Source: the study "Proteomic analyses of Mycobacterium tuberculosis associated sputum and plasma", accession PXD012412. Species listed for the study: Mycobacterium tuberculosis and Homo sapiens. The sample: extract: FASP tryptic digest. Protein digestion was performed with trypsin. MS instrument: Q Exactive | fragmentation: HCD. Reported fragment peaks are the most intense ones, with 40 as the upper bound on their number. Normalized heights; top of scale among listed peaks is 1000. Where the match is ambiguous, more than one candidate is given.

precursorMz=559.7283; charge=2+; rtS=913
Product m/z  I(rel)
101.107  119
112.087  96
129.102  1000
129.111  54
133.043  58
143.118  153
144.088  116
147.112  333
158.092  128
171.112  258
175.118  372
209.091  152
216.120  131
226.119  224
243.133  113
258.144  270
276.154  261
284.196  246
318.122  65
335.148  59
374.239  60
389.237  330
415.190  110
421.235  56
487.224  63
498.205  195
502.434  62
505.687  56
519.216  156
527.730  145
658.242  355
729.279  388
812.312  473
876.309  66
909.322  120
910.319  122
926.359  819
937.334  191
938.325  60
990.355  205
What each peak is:
* 926.359 = y7-CH4SO
* 812.312 = y6-CH4SO
* 729.279 = y5
* 175.118 = y1
* 658.242 = y4
* 226.119 = b2-NH3
* 990.355 = y7
* 527.730 = prec-CH4SO 2+
* 158.092 = y1-NH3
* 101.107 = a1
* 112.087 = imm(R-NH3)
* 876.309 = y6
* 318.122 = y2-NH3
* 335.148 = y2
* 133.043 = imm(C(cam))
* 129.111 = imm(R)
First choice: KNM[Oxidation]AC[Carbamidomethyl]YC[Carbamidomethyl]R (almost certain, 99%)
Modified residues: oxidation on M3, carbamidomethylation on C5 and carbamidomethylation on C7
Theoretical neutral mass: 1117.4467 Da
Share of listed intensity explained: 44%
Backbone bonds with an ion: 6 of 7
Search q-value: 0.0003
Species: Homo sapiens
Observed mass: 1117.442 Da